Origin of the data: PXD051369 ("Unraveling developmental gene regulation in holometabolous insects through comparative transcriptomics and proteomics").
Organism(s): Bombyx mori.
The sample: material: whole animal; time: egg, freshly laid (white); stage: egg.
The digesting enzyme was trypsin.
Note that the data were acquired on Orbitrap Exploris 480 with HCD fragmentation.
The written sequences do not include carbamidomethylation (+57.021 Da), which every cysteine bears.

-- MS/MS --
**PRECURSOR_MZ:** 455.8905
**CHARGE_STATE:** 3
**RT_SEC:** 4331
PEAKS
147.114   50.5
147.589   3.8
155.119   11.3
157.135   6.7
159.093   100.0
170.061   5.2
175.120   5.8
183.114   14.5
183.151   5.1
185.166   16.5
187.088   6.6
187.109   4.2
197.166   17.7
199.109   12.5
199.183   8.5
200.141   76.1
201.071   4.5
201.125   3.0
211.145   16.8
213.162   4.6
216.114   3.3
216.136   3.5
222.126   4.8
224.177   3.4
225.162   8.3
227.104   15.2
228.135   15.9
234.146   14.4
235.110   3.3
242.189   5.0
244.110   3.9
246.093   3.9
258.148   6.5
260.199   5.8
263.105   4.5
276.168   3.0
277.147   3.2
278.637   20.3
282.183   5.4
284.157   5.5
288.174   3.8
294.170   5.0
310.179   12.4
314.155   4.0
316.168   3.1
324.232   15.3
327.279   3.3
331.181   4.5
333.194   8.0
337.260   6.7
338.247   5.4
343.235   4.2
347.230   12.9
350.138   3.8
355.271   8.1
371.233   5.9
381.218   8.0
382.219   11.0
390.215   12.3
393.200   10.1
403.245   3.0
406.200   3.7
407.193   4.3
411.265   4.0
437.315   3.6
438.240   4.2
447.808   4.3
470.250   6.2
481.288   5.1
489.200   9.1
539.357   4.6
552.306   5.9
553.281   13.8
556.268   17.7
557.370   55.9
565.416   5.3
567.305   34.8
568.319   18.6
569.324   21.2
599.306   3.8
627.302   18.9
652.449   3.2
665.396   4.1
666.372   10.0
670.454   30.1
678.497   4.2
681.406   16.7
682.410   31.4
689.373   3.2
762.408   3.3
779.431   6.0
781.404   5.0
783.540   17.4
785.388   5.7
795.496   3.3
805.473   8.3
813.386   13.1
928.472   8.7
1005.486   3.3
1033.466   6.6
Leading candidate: HRFDAWYGWK, 0.99
Calculated monoisotopic mass: 1364.6414 Da
Assignments: {"y1": 147.11, "y2": 333.19, "y3": 390.22, "y4": 553.28, "y4^2": 277.15, "b2": 294.17, "b2^2": 147.59, "b4": 556.27, "b4^2": 278.64, "b5": 627.30, "b5^2": 314.16, "b6": 813.39, "b6^2": 407.19, "b8": 1033.47, "y2-NH3": 316.17, "a5": 599.31, "a6": 785.39, "imm. W": 159.09}
Probable second peptide in the scan: VIPEFDVPGHTR (3+), giving y1 175.12, b2 213.16, y2 276.17, y4 470.25, y5 567.31, y6 666.37, y7 781.40, y8 928.47